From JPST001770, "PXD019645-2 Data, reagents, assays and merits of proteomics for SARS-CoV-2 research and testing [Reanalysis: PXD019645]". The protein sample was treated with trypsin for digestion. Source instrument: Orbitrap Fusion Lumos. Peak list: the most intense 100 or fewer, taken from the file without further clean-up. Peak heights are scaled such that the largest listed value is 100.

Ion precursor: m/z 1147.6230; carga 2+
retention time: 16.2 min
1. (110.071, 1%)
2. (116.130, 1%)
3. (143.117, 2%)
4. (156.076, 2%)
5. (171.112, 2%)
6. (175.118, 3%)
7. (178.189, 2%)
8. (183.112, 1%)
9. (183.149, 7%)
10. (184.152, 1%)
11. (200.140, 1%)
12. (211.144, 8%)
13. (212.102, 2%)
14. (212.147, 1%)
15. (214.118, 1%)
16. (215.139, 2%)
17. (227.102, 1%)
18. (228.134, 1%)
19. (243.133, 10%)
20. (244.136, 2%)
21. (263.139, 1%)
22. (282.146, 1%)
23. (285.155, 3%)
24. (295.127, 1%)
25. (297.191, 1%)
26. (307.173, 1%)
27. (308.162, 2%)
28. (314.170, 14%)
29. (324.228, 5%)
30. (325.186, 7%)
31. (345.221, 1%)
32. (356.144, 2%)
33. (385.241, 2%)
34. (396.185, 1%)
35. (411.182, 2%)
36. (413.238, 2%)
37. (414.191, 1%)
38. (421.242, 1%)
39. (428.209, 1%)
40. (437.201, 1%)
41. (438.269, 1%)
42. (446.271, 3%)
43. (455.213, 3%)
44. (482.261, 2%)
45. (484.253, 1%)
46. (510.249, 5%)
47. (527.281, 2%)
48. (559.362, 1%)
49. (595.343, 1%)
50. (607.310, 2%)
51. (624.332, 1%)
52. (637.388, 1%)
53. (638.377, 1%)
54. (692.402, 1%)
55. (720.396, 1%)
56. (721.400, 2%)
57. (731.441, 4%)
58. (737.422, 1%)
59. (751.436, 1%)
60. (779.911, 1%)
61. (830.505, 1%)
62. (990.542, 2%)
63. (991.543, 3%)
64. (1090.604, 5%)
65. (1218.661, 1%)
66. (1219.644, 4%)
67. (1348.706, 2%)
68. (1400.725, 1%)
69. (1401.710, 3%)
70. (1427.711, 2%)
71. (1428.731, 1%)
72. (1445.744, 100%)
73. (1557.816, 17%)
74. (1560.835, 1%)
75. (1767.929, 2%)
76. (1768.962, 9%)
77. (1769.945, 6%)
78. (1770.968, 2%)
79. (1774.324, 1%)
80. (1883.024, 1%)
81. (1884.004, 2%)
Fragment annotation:
175.118  y1
215.139  a2
243.133  b2
244.136  b2 13C
285.155  internal AVN
314.170  b3
324.228  internal PIL
325.186  internal NPI
345.221  y3
356.144  internal PEE
385.241  a4
413.238  b4
438.269  internal NPIL
446.271  y4
455.213  internal PEEV
510.249  b5-NH3
527.281  b5
559.362  y5
607.310  b6-NH3
624.332  b6
720.396  b7-NH3
731.441  y7
737.422  b7
830.505  y8
990.542  y9
991.543  y9 13C
1218.661  y11
1427.711  y13-NH3
1557.816  y14
Peptide matches:
#1 LEAVNPILPEEVC(cam)VATITAVR, probability 0.50
#2 LEAVNPLLPEEVC(cam)VATITAVR, probability 0.50
These differ only by I and L, which have the same mass.
Observed mass: 2293.231 Da